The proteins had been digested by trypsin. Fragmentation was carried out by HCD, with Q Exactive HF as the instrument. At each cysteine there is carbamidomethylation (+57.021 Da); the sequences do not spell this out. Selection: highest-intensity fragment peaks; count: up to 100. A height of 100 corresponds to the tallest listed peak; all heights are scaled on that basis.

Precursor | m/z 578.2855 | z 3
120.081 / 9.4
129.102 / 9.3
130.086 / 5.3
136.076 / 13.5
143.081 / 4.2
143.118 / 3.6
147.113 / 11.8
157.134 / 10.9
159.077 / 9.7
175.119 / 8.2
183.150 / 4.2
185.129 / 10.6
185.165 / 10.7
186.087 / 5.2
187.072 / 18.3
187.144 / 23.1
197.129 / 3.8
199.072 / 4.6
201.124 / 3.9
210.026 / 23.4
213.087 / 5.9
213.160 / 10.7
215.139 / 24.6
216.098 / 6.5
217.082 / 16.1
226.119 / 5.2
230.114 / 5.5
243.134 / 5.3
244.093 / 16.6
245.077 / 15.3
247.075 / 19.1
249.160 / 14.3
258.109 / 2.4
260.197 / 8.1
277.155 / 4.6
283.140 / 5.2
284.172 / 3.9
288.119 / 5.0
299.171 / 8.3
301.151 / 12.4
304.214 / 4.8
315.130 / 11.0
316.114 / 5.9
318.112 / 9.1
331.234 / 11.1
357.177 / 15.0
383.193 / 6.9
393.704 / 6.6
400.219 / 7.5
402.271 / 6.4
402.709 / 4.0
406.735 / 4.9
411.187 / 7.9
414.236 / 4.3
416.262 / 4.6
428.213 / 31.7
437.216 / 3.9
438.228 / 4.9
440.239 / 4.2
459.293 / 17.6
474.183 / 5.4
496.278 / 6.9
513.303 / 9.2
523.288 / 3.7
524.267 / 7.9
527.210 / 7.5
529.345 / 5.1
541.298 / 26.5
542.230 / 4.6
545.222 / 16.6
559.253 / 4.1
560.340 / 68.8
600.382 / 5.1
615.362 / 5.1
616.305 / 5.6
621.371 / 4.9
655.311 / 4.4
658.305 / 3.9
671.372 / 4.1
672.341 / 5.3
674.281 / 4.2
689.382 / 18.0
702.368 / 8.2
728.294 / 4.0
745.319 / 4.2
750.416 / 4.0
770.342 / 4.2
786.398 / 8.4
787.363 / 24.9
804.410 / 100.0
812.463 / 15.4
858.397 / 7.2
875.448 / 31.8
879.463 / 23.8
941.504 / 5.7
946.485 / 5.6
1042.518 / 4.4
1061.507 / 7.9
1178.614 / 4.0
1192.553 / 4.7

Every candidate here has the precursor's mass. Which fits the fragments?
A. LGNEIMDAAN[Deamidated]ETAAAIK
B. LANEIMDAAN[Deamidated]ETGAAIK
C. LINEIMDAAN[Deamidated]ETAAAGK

Final answer: B, LANEIMDAAN[Deamidated]ETGAAIK.

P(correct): 0.99
Fragment annotation:
147.113 y1+
260.197 y2+
331.234 y3+
402.271 y4+
459.293 y5+
560.340 y6+
689.382 y7+
804.410 y8+
402.709 y8++
875.448 y9+
438.228 y9++
946.485 y10+
1061.507 y11+
1192.553 y12+
185.129 b2+
299.171 b3+
428.213 b4+
541.298 b5+
672.341 b6+
787.363 b7+
858.397 b8+
129.102 y1-H2O+
130.086 y1-NH3+
671.372 y7-H2O+
786.398 y8-H2O+
393.704 y8-H2O++
411.187 b4-NH3+
523.288 b5-H2O+
524.267 b5-NH3+
655.311 b6-NH3+
770.342 b7-NH3+
157.134 a2+
400.219 a4+
513.303 a5+
143.081 internal AA
159.077 internal TG
186.087 internal AN
187.072 internal DA
215.139 internal EI-CO
216.098 internal NE-CO
217.082 internal N[Deamidated]E-CO
230.114 internal TGA
243.134 internal EI
244.093 internal NE
245.077 internal N[Deamidated]E
247.075 internal MD
258.109 internal DAA
288.119 internal ETG
301.151 internal TGAA
315.130 internal ANE
316.114 internal AN[Deamidated]E
318.112 internal MDA
357.177 internal NEI